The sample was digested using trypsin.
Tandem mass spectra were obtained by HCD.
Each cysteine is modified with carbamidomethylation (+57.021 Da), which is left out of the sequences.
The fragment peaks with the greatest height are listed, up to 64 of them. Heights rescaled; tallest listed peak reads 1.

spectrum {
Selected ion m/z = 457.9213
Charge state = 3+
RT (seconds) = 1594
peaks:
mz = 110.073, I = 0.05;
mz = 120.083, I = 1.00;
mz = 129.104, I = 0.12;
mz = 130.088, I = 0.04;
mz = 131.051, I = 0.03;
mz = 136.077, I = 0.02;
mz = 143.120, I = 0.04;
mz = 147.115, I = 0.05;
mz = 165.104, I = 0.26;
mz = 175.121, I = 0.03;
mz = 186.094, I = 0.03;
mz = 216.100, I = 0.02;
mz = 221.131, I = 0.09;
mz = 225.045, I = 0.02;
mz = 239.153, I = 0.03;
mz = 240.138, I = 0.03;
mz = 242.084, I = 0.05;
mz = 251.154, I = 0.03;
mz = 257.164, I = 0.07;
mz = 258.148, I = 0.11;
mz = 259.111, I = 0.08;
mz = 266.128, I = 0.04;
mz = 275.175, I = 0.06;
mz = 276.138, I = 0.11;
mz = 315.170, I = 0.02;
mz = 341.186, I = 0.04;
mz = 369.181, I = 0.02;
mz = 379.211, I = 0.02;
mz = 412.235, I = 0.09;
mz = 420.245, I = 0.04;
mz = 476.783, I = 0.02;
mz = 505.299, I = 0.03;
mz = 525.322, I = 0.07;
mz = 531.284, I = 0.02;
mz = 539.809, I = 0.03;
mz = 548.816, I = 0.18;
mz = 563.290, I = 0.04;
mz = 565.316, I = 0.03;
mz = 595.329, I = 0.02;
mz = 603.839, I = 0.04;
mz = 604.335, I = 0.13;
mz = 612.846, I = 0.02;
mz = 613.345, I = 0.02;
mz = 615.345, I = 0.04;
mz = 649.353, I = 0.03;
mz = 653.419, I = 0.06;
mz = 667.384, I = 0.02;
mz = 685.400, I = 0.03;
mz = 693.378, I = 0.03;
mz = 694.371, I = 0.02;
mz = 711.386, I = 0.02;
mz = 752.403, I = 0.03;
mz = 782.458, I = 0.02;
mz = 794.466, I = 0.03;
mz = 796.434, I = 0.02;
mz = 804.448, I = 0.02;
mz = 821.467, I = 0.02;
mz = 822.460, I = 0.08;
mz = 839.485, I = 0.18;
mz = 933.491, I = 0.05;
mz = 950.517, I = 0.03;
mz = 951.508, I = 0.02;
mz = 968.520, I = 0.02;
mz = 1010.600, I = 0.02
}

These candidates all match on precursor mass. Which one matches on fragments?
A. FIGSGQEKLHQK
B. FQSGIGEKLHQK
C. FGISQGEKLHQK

Chosen: B (FQSGIGEKLHQK). Matched b and y ions stand at 7 for A, 13 for B and 9 for C.

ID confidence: confident
Explained peaks:
* 120.083 = Imm-F
* 839.485 = y7
* 548.816 = y10²⁺
* 604.335 = y11-NH3²⁺
* 129.104 = y1-H2O
* 258.148 = y2-NH3
* 276.138 = b2
* 412.235 = y3
* 822.460 = y7-NH3
* 259.111 = b2-NH3
* 525.322 = y4
* 257.164 = y2-H2O
* 653.419 = y5
* 275.175 = y2
* 147.115 = y1
* 110.073 = Imm-H
* 130.088 = y1-NH3
* 420.245 = y7²⁺
* 603.839 = y11-H2O²⁺
* 266.128 = int(HQ)
* 251.154 = int(LH)
* 505.299 = y9²⁺
* 539.809 = y10-H2O²⁺
* 613.345 = y11²⁺ isotope
* 782.458 = y6
* 821.467 = y7-H2O
* 315.170 = int(GEK)
* 476.783 = y8²⁺
* 216.100 = int(QS)
* 612.846 = y11²⁺
* 379.211 = int(LHQ)